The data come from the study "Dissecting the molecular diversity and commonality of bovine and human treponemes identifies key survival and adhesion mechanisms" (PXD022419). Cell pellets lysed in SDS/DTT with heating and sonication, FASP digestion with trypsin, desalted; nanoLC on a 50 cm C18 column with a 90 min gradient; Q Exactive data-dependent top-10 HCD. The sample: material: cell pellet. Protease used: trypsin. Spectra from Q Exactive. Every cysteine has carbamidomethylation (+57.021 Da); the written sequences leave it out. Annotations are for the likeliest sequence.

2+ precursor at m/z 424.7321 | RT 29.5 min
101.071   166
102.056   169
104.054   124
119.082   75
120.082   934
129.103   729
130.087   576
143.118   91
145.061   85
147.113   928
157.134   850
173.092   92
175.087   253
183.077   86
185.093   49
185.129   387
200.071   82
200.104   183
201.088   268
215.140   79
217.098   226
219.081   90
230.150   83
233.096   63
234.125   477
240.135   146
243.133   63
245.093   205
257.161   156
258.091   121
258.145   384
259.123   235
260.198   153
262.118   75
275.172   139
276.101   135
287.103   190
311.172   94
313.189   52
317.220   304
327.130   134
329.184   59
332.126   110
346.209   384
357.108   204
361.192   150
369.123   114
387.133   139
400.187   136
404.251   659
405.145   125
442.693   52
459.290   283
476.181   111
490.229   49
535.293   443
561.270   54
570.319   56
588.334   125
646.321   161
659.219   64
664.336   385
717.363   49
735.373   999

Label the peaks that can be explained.
y1 147.113; y2 260.198; y3 317.220; y4 404.251; y5 535.293; y6 664.336; y7 735.373; b2 185.129; y1-H2O 129.103; y1-NH3 130.087; y6-H2O 646.321; y7-H2O 717.363; a2 157.134; SG internal 145.061; AE-CO internal 173.092; AE-H2O internal 183.077; AE internal 201.088; MS internal 219.081; SGI-H2O internal 240.135; MSG-H2O internal 258.091; SGI internal 258.145; MSG internal 276.101; AEM internal 332.126; EMSG internal 405.145; imm E 102.056; imm M 104.054

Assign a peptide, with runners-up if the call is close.
1) IAEMSGIK [almost certain, 99%]

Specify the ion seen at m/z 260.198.
m/z 260.198 = y2; the last 2 residues (IK), charge 1+.

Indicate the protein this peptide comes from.
Aldehyde-alcohol dehydrogenase (adhE, A0A0B7H3C5, Treponema phagedenis), residues 304 to 311.

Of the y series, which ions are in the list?
y1, y2, y3, y4, y5, y6 and y7.